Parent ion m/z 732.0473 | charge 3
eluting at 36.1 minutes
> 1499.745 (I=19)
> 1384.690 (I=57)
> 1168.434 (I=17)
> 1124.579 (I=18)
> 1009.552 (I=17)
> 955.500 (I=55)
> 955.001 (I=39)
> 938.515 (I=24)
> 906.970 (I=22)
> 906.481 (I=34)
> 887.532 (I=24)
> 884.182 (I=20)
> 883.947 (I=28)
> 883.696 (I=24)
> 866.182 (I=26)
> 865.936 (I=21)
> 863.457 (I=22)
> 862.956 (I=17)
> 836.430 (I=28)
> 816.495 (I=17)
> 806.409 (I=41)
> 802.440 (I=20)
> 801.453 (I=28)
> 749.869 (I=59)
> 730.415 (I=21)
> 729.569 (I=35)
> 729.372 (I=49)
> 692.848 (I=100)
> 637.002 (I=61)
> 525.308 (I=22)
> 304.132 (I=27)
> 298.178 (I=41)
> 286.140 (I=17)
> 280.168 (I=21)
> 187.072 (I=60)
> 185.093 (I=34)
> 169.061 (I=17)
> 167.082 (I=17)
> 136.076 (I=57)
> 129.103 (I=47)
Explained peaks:
730.415,y6
801.453,y7
938.515,y8
1009.552,y9
1124.579,y10
1384.690,y12
692.848,y12 2+
749.869,y13 2+
806.409,y14 2+
862.956,y15 2+
906.481,y16 2+
955.001,y17 2+
637.002,y17 3+
187.072,b2
286.140,b3
169.061,b2-H2O
167.082,int PS-H2O
185.093,int PS
280.168,int PSI-H2O
298.178,int PSI
525.308,int PSIIN
136.076,Y immonium
863.457,y15 2+ isotope
955.500,y17 2+ isotope
Suggested sequence: EGVPSIINPYDAHALEEAIR [0.99]
Elemental formula: C97H152N26O32 | Precursor error: +6.1 ppm | Intensity explained: 67% | Bonds covered: 12 of 19 | Source protein: Electron transfer flavoprotein small subunit (DEACI_2541, A0A8S0WZA0) | Neutral mass: 2193.120 Da | Order not fixed by the main ion series: E1-G2, P9-Y10, L15-R20

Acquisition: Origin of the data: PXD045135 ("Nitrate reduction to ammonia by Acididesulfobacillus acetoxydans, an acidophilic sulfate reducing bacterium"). Species: Acididesulfobacillus acetoxydans. The sample: strain: DSM 29876; material: cells; medium: anoxic basal medium with glycerol and yeast extract; time: mid-exponential phase; treatment: sulfate as electron acceptor (20 mM sulfate). Proteolysis was carried out with trypsin. Acquisition: HCD on Orbitrap Exploris 480.